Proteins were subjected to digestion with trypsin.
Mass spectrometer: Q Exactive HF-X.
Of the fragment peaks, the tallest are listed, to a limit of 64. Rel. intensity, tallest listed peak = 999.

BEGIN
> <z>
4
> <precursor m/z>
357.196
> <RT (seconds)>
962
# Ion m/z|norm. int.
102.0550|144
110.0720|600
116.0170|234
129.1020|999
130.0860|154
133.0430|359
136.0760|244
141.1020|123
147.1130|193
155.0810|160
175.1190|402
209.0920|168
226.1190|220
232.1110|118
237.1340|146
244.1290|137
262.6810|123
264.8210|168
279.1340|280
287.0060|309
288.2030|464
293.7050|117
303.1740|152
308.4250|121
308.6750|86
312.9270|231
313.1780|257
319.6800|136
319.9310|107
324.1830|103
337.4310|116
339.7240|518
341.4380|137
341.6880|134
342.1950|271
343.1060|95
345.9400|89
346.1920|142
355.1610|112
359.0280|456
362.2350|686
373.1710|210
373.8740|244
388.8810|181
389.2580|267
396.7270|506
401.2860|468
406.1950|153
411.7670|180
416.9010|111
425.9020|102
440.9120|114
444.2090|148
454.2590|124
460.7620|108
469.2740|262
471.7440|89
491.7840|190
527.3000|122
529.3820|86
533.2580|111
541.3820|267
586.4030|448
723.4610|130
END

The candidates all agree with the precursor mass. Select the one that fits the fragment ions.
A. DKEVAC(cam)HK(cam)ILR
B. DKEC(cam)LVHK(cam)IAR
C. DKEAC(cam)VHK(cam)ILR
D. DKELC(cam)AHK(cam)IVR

Candidate C, DKEAC(cam)VHK(cam)ILR. Compare the matched b and y ions: 10 for A, 4 for B, 13 for C and 4 for D.

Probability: 85%
Peak assignments: 102.0550 -> immonium E; 110.0720 -> immonium H; 133.0430 -> immonium C(cam); 175.1190 -> y1; 226.1190 -> b2-H2O; 244.1290 -> b2; 288.2030 -> y2; 293.7050 -> y4++; 355.1610 -> b3-H2O; 362.2350 -> y5++; 373.1710 -> b3; 401.2860 -> y3; 411.7670 -> y6++; 444.2090 -> b4; 491.7840 -> y7++; 527.3000 -> y8++; 586.4030 -> y4; 723.4610 -> y5